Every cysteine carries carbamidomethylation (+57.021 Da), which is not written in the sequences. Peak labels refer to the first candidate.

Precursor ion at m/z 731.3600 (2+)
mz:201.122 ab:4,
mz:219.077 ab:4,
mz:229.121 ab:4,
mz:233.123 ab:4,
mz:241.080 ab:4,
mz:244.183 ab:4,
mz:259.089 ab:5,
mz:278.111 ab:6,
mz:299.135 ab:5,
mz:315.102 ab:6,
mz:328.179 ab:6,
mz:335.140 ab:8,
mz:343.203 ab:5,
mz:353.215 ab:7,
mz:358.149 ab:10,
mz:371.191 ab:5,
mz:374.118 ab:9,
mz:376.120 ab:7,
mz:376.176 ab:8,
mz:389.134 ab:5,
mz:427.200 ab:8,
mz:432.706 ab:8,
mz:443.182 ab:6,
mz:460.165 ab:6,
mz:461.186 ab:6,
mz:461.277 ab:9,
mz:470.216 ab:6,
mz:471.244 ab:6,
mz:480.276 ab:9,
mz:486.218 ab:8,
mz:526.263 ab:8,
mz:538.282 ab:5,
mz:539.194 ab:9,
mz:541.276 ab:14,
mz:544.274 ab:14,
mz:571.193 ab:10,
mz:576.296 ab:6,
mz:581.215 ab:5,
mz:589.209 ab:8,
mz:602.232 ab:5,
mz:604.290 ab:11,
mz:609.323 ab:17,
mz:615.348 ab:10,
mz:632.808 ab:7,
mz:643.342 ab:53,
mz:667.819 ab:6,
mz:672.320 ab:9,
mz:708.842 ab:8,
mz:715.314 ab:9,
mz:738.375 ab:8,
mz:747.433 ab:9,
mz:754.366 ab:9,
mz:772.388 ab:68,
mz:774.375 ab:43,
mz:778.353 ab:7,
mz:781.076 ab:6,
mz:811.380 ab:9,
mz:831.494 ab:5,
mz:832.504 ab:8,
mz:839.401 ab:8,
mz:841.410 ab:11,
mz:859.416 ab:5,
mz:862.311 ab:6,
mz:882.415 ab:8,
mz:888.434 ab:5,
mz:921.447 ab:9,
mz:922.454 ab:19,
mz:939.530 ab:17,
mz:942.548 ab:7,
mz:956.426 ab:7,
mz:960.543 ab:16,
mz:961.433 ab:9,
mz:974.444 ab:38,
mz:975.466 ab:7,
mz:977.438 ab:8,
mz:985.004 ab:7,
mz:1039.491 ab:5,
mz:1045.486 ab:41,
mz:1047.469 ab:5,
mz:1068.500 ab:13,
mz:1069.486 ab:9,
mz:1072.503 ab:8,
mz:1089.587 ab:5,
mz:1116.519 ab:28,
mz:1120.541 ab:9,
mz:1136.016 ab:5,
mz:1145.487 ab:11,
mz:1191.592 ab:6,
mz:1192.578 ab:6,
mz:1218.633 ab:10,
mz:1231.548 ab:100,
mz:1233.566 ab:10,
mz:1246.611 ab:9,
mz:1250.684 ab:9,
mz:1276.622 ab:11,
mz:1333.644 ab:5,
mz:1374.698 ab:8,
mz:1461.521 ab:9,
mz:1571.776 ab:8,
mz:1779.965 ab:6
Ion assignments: b5 at 544.274 | b6 +V at 643.342 | b7 +E at 772.388 | b8 +S at 859.416 | b9 +D at 974.444 | b10 +A at 1045.486 | b11 +A at 1116.519 | b12 +D at 1231.548 | y7-H2O at 672.320 | b4-H2O at 427.200 | b5-H2O at 526.263 | b7-H2O at 754.366 | b8-H2O at 841.410 | b9-H2O at 956.426 | a6 at 615.348 | int(AADI) at 371.191 | int(PPSVVE) at 609.323
What it could be:
- YPPSVVESDAADIV	95%
Modifications: none | Calculated mass: 1460.7035 Da | Error: +1.3 ppm | Share of listed intensity explained: 39% | Cleavages seen: 8 of 13 | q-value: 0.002 | From protein: Collagen alpha-3(VI) chain (Col6a3, E9PWQ3) | Protein's organism: Mus musculus | Neutral mass: 1460.705 Da | Termini: one end was not made by the enzyme | Order not fixed by the main ion series: Y1-V5, I13-V14

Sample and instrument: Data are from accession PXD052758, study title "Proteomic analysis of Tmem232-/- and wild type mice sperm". Source organism: Mus musculus. The proteins had been digested by trypsin. Analysis was carried out on timsTOF Pro. These are deconvoluted peaks, so an ion of higher charge, the precursor included, can appear at its 1+ m/z.